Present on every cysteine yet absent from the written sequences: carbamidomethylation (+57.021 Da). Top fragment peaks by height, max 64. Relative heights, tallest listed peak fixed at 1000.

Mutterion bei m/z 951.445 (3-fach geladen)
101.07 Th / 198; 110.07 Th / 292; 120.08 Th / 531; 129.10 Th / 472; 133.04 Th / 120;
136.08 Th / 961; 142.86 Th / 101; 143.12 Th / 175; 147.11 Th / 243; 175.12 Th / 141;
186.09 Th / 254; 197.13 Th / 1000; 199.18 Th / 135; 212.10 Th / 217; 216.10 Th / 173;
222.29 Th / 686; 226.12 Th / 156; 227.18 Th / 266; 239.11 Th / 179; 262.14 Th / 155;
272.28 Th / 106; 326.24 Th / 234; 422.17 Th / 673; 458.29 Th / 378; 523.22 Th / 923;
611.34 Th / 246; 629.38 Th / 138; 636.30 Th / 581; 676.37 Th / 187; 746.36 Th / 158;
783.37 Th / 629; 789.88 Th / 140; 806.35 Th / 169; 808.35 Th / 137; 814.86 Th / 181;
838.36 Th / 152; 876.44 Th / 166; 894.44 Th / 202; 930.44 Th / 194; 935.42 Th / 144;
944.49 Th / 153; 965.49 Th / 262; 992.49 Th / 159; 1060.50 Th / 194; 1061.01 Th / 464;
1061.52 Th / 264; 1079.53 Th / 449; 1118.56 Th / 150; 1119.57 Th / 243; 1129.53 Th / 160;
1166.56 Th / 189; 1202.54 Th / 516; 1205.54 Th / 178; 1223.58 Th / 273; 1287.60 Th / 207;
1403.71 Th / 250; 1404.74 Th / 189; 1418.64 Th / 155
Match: HTGPGLLSMANSGPNTNGSQFFLTCDK selected as M+1 (0.85); another sequence or form (0.15)
Calculated mass: 2850.3065 Da
Explained intensity: 55%
Bonds covered: 15 of 26
Protein's organism: Homo sapiens
Observed mass: 2851.313 Da (M+1 peak)
Peak annotations:
- y(1) +K, 147.11
- y(2) +D, 262.14
- y(3) +C, 422.17
- y(4) +T, 523.22
- y(5) +L, 636.30
- y(6) +F, 783.37
- y(7) +F, 930.44
- y(10) +GSQ, 1202.54
- y(14) 2+, 814.86
- b(2) +HT, 239.11
- b(7), 676.37
- b(9) +SM, 894.44
- b(10) +A, 965.49
- b(11) +N, 1079.53
- b(12) +S, 1166.56
- b(13) +G, 1223.58
- y(1)-H2O, 129.10
- y(14)-NH3 2+, 806.35
- y(17)-NH3 2+, 935.42
- b(9)-H2O, 876.44
- b(11)-H2O, 1061.52
- internal AN, 186.09
- internal LL-CO, 199.18
- internal PN, 212.10
- internal NT, 216.10
- internal LL, 227.18
- Imm-Q, 101.07
- Imm-H, 110.07
- Imm-F, 120.08
- Imm-C(cam), 133.04

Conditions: The sample derives from Homo sapiens. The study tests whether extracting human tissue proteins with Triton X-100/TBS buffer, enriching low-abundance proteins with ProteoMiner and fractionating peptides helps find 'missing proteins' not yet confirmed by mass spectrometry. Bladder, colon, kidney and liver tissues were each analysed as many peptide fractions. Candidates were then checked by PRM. Digest: trypsin. Fragmentation technique: HCD.